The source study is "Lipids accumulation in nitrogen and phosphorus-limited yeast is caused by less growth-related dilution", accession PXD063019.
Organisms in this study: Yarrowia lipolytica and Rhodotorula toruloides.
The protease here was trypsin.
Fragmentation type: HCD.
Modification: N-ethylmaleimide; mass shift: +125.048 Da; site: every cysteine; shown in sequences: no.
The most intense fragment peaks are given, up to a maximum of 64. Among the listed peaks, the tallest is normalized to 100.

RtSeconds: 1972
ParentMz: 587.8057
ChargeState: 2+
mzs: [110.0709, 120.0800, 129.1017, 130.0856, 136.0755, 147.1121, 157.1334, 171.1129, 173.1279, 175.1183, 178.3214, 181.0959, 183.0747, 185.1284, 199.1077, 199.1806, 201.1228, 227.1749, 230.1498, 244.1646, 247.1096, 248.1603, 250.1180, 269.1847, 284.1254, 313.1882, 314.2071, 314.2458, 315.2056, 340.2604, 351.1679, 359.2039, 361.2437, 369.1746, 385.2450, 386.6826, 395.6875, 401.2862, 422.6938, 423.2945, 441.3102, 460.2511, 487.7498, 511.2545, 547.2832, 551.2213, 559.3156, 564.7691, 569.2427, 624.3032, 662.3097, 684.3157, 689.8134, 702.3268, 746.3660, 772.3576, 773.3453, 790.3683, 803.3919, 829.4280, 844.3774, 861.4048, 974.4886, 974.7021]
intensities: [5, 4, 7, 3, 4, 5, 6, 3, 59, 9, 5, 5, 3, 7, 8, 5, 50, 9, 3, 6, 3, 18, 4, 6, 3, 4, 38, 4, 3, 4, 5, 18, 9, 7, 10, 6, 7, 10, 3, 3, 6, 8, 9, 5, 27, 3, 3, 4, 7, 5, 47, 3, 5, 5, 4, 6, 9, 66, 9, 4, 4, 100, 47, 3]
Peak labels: y8 861.4048, y7 790.3683, a2 173.1279, b2 201.1228, y6 662.3097, y9 974.4886, b3 314.2071, y5 547.2832, y3 359.2039, b4 385.2450, y7-NH3 773.3453, y1 175.1183, y9++ 487.7498, int LL 227.1749, int TP 199.1077, y4 460.2511, y7++ 395.6875, int LA 185.1284, y7-H2O 772.3576, int LA-CO 157.1334, y7-H2O++ 386.6826, int LL-CO 199.1806, int TP-H2O 181.0959, y8-NH3 844.3774, int LAQ 313.1882, int TP-CO 171.1129, y8-NH3++ 422.6938
Candidate peptides:
1. SLLAQDSTPSR (almost certain, 99%)
Elemental formula: C48H83N15O19
Theoretical neutral mass: 1173.5990 Da
Bond coverage: 8 of 10
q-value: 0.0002
Cleavage: one end was not made by the enzyme